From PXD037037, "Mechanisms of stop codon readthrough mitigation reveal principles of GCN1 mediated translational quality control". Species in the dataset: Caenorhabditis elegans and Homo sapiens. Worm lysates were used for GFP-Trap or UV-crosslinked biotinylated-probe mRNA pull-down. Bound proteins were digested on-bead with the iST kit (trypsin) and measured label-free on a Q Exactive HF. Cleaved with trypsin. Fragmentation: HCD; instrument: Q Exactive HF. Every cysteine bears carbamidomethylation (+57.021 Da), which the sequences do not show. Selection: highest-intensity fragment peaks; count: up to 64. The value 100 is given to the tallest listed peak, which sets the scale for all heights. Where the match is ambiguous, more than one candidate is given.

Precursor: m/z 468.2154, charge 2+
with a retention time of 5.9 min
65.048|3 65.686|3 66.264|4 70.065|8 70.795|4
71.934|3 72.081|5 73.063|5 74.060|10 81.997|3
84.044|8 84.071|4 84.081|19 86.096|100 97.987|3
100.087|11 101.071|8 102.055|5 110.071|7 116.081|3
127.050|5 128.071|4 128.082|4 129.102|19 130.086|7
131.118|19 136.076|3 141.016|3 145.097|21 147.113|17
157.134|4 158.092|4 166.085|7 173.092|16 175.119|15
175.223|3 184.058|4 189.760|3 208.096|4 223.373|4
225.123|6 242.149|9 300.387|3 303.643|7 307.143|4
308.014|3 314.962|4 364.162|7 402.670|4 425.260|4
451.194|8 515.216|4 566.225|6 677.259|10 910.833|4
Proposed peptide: IQQDSGCK
Conf.: 0.99
Alternatives: nothing close
PTMs: only the fixed ones | Elemental formula: C36H62N12O15S | Precursor mass error: -1.7 ppm | Intensity explained: 50% | Backbone bonds with an ion: 6 of 7 | Protein: Far upstream element-binding protein 2 (KHSRP, Q92945) | Protein positions: 170-177 | Species: Homo sapiens | Measured neutral mass: 934.416 Da | Stretches of unproven order: I1-Q2
Peak annotations: 84.044 (Imm-Q-NH3); 84.081 (Imm-K-NH3); 86.096 (Imm-L/I); 101.071 (Imm-Q); 129.102 (y1-H2O); 130.086 (y1-NH3); 147.113 (y1); 225.123 (b2-NH3); 242.149 (b2); 307.143 (y2); 364.162 (y3); 402.670 (y7-H2O²⁺); 451.194 (y4); 566.225 (y5); 677.259 (y6-NH3)